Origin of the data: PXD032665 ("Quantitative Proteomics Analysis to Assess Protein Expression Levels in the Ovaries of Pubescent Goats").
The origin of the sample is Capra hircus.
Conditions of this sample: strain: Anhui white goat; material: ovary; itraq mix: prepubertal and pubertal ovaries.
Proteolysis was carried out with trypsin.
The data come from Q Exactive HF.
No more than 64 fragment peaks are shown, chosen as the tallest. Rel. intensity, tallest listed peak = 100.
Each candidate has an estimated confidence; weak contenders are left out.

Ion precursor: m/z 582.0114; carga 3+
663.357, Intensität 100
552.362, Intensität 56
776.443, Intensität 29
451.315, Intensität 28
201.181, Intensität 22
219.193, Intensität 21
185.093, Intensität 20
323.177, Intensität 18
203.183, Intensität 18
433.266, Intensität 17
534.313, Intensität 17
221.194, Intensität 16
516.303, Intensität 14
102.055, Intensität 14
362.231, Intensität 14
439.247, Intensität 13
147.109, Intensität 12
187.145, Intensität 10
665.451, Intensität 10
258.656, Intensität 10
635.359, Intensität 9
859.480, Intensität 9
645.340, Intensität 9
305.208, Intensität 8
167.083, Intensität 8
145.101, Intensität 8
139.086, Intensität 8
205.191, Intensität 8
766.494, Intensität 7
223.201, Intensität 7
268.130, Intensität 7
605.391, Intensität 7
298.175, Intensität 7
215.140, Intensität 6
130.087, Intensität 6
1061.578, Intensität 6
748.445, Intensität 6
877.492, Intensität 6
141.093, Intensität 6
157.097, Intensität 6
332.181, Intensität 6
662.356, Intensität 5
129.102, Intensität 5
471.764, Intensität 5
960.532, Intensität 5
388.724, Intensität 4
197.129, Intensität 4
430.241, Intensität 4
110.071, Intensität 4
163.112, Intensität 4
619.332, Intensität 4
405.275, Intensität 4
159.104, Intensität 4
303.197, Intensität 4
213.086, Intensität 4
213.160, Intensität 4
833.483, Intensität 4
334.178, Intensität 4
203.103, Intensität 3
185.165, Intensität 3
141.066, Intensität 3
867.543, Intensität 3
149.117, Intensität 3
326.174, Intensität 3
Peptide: (+304.21)-GATEITTTITK(+304.21)
Estimated probability: 0.99
Mods: an iTRAQ 8-plex tag on the N-terminus and an iTRAQ 8-plex tag on K11
Elemental formula: C62[13C]14H134N18[15N]2O25
Theoretical neutral mass: 1743.0239 Da
Error: -6.6 ppm
Intensity explained: 56%
Cleavages seen: 10 of 10
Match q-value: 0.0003
Order taken from the database: none
Labelled peaks: 451.315 y1 | 552.362 y2 | 665.451 y3 | 766.494 y4 | 867.543 y5 | 362.231 b1 | 433.266 b2 | 534.313 b3 | 663.357 b4 | 776.443 b5 | 877.492 b6 | 516.303 b3-H2O | 645.340 b4-H2O | 859.480 b6-H2O | 960.532 b7-H2O | 1061.578 b8-H2O | 405.275 a2 | 635.359 a4 | 748.445 a5 | 185.093 internal TT-H2O | 203.103 internal TT | 102.055 immonium E